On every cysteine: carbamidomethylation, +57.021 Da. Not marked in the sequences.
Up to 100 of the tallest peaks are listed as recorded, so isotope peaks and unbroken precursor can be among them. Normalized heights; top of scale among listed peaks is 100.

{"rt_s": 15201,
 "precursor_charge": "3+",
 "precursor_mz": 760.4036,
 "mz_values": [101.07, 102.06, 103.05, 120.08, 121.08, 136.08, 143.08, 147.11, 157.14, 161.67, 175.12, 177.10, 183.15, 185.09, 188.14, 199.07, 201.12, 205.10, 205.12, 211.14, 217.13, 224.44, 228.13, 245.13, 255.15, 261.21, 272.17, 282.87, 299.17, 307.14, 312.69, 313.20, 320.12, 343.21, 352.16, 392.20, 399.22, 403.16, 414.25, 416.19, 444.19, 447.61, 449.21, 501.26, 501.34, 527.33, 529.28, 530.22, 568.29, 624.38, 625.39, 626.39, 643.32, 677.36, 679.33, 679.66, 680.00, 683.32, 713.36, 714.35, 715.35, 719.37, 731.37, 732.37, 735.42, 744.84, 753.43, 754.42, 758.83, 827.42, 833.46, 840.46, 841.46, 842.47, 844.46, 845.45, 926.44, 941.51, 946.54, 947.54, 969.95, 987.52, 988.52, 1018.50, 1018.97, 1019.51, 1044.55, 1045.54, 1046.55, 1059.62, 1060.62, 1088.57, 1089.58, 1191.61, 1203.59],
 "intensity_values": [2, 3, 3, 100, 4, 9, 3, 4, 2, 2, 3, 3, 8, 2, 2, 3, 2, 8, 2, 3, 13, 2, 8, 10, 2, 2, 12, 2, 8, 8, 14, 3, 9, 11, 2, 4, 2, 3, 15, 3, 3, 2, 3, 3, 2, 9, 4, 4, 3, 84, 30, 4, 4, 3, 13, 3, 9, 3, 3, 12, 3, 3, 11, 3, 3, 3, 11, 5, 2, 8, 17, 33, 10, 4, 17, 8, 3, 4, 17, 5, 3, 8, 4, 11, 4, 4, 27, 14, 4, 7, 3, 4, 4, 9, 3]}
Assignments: 175.12 [y1], 272.17 [y2], 343.21 [y3], 414.25 [y4], 527.33 [y5], 624.38 [y6], 312.69 [y6++], 753.43 [y7], 840.46 [y8], 987.52 [y9], 1044.55 [y10], 1191.61 [y11], 320.12 [b3], 731.37 [b7], 844.46 [b8], 941.51 [b9], 1088.57 [b10], 255.15 [y2-NH3], 735.42 [y7-H2O], 530.22 [b5-NH3], 713.36 [b7-H2O], 714.35 [b7-NH3], 827.42 [b8-NH3], 143.08 [internal-AA], 177.10 [internal-GF-CO], 183.15 [internal-LP-CO], 205.10 [internal-GF], 211.14 [internal-LP], 217.13 [internal-PF-CO], 228.13 [internal-LN], 245.13 [internal-PF], 299.17 [internal-NLA], 392.20 [internal-PFF], 102.06 [E immonium], 120.08 [F immonium], 121.08 [F immonium iso1], 313.20 [y6++ iso1], 625.39 [y6 iso1], 626.39 [y6 iso2], 715.35 [b7-NH3 iso1], 732.37 [b7 iso1], 754.42 [y7 iso1], 841.46 [y8 iso1], 988.52 [y9 iso1], 1089.58 [b10 iso1]
Call: N[Deamidated]GFLNLALPFFGFSEPLAAPR
How sure: 0.98
PTMs: deamidation on N1; Theoretical neutral mass: 2278.1786 Da; Precursor error: +4.5 ppm; Matched intensity: 71%; Organism: Homo sapiens; Order not shown by the fragments: N1-F3, L4-A7

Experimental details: The sample analysed here came from Homo sapiens. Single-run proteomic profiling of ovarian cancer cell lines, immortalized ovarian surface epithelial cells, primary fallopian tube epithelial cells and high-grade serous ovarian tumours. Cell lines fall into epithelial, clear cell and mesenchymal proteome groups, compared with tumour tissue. Conditions of this sample: material: cell line; strain: IOSE7675. The protease here was trypsin. The experiment used HCD for fragmentation.